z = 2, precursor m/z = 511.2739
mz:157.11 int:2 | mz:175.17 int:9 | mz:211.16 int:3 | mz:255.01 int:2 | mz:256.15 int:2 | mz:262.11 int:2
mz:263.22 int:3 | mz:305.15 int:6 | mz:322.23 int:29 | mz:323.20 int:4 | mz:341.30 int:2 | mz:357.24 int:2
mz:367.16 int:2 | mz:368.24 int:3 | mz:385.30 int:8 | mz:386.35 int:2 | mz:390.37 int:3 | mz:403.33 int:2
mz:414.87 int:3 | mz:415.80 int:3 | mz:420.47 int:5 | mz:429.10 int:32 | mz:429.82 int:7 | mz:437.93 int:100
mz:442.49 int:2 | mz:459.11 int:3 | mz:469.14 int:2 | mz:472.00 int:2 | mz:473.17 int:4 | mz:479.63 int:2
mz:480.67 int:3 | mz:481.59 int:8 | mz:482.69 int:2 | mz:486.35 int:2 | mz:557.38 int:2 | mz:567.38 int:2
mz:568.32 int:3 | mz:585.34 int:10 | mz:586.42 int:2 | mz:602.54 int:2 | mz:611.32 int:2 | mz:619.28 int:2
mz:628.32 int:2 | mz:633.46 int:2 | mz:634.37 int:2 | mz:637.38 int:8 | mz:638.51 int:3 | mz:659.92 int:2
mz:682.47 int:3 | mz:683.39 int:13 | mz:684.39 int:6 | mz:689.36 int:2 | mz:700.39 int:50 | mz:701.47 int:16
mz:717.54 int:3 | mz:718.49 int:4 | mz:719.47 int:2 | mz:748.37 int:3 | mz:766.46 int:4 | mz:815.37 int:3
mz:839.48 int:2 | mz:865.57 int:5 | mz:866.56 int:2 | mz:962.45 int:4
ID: RVETVDRF
Match probability: 0.99
Lower-ranked matches: none
Elemental formula: C44H72N14O14; Monoisotopic mass: 1020.5352 Da; Mass error: -2.0 ppm; Bonds covered: 7 of 7; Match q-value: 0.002
Peak identities:
mz,ion
305.15,y2-NH3
322.23,y2
367.16,b3-H2O
368.24,b3-NH3
385.30,b3
386.35,b3 isotope
429.10,b7 2+
486.35,b4
557.38,a5
567.38,b5-H2O
568.32,b5-NH3
585.34,b5
586.42,b5 isotope
619.28,y5-H2O
637.38,y5
638.51,y5 isotope
682.47,b6-H2O
683.39,b6-NH3
684.39,b6-NH3 isotope
700.39,b6
701.47,b6 isotope
748.37,y6-H2O
766.46,y6
839.48,b7-NH3
865.57,y7
866.56,y7 isotope

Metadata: The sample derives from Homo sapiens. Conditions of this sample: material: plasma; extract: pull-down eluate, SDS-PAGE gel band, trypsin and chymotrypsin in-gel digest; fraction: gel spot 18. Protease used: chymotrypsin. Fragmentation by CID; spectra measured on LTQ Orbitrap. Fragments were measured at unit resolution, so match them within 0.5 m/z.